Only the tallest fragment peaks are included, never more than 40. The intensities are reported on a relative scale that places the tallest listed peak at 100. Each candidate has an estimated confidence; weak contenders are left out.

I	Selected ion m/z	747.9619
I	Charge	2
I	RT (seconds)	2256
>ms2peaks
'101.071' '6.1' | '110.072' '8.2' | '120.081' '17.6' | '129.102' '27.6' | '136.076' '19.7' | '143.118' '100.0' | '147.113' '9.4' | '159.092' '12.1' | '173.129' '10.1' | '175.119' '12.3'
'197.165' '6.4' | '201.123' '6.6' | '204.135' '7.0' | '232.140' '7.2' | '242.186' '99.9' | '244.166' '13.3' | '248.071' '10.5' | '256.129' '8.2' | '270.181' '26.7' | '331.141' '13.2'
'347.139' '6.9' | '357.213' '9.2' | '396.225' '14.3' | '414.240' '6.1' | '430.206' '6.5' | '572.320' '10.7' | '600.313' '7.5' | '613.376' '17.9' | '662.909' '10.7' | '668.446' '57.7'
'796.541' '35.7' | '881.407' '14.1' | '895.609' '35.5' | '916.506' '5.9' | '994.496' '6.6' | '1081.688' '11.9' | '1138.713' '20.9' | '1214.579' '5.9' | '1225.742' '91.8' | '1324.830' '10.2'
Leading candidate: (+57.02)-LVSGWVKPIIIGR, probability 0.85 or other, probability 0.15
Mods: carbamidomethylation on the N-terminus
Elemental formula: C71H119N19O16
Theoretical neutral mass: 1493.9082 Da
Error: +0.7 ppm
Share of listed intensity explained: 74%
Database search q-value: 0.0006
Measured neutral mass: 1493.909 Da
Order not fixed by the main ion series: P8-I11
Labelled peaks:
m/z 143.118: a1+
m/z 159.092: imm. W
m/z 175.119: y1+
m/z 232.140: y2+
m/z 242.186: a2+
m/z 270.181: b2+
m/z 331.141: int. SGW
m/z 357.213: b3+
m/z 396.225: b4-H2O+
m/z 430.206: int. VSGW
m/z 572.320: a5+
m/z 600.313: b5+
m/z 613.376: y11++
m/z 662.909: y12++
m/z 668.446: y6+
m/z 796.541: y7+
m/z 895.609: y8+
m/z 1081.688: y9+
m/z 1138.713: y10+
m/z 1225.742: y11+

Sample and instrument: Taxon: Equus caballus. Sample conditions: material: embryo (conceptus). Protein digestion was performed with trypsin. How were the spectra acquired? On Q Exactive HF, using HCD.